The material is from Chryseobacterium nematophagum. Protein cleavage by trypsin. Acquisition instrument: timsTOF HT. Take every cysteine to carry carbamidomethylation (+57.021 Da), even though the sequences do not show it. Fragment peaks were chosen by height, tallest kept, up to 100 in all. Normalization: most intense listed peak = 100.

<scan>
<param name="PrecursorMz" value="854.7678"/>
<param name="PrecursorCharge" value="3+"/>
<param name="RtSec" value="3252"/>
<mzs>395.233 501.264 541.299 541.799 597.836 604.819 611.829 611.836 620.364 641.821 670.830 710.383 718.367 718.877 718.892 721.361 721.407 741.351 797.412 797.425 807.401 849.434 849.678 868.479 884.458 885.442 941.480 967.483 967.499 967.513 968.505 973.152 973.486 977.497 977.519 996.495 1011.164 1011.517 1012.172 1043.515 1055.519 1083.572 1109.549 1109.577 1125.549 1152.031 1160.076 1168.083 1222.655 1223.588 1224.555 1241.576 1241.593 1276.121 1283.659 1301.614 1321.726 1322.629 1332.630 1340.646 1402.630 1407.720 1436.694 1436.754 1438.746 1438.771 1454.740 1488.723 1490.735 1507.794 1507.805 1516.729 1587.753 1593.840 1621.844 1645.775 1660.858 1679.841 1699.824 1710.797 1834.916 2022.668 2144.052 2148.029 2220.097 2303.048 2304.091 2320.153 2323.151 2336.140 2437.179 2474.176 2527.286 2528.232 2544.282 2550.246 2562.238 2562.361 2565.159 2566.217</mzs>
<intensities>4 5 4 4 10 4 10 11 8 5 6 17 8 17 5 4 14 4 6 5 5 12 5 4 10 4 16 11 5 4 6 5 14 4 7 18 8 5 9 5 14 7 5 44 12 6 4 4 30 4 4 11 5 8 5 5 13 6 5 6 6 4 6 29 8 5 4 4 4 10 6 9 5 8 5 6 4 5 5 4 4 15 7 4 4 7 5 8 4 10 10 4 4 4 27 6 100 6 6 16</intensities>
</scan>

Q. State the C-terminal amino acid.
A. Lysine, i.e. K.

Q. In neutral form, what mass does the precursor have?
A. Neutral mass: 2561.282 Da; formula: (m/z − 1.00728) × 3.

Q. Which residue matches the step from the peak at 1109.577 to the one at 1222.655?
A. A difference of 113.078 is observed; it matches leucine or isoleucine (L/I), residue mass 113.084.

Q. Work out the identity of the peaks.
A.
395.233 y3
611.836 b10++
670.830 y13++
710.383 y6
718.367 y14-H2O++
718.877 b12++
721.361 b6
797.425 y7
849.434 b7
884.458 y8
941.480 y9
996.495 b8
1055.519 y10
1109.577 b9
1222.655 b10
1223.588 y12-H2O
1224.555 y12-NH3
1241.576 y12
1321.726 b11
1322.629 y13-H2O
1340.646 y13
1436.694 y14-NH3
1436.754 b12
1490.735 b13-NH3
1507.794 b13
1593.840 a14
1621.844 b14
1660.858 b15-H2O
1834.916 b17-H2O
2304.091 y21-NH3

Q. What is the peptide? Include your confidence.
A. IQIDNHQFILVDANGSSPFATFK
Est. probability: 99%
Next best: nothing close
Likely interfering peptide: SVSLNPVNFDKTFSFDHQTGITNFTSSVSLK (4+, m/z 855.18): b5 501.264, y6 620.364, y7 721.407, y8 868.479, y10 1083.572, b23 2550.246